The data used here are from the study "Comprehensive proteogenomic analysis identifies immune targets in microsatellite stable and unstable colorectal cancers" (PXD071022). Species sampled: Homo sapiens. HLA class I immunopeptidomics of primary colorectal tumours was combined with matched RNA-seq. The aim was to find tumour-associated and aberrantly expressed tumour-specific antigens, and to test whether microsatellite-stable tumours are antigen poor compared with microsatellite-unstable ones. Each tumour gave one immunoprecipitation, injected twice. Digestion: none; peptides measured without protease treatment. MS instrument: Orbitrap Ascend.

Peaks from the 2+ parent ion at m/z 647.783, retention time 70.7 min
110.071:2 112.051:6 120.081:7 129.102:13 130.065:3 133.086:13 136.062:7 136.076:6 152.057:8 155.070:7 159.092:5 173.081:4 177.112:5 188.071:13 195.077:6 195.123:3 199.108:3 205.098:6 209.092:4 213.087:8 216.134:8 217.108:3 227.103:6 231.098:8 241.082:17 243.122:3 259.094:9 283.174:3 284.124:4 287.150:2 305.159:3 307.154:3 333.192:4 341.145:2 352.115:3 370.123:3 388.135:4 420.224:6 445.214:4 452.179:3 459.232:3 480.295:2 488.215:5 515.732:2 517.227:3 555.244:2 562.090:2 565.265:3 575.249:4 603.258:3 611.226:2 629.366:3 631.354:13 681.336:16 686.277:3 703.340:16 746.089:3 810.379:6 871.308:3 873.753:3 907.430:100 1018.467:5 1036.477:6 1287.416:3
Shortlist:
* EEEPEGGFSKW	0.99
Modified residues: none
Calculated mass: 1293.5513 Da
Bond coverage: 7 of 10
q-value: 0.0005
Precursor neutral mass: 1293.551 Da
Residues the ladder does not order: G6-F8
Interpreted peaks: 205.098 is y1, 333.192 is y2, 420.224 is y3, 681.336 is y6, 810.379 is y7, 907.430 is y8, 1036.477 is y9, 259.094 is b2, 388.135 is b3, 445.214 is y8-H2O^2+, 1018.467 is y9-H2O, 241.082 is b2-H2O, 370.123 is b3-H2O, 231.098 is a2, 199.108 is int EP-CO, 209.092 is int EP-H2O, 216.134 is int SK, 227.103 is int EP, 284.124 is int PEG, 341.145 is int PEGG, 488.215 is int PEGGF, 575.249 is int PEGGFS, 120.081 is imm. F, 159.092 is imm. W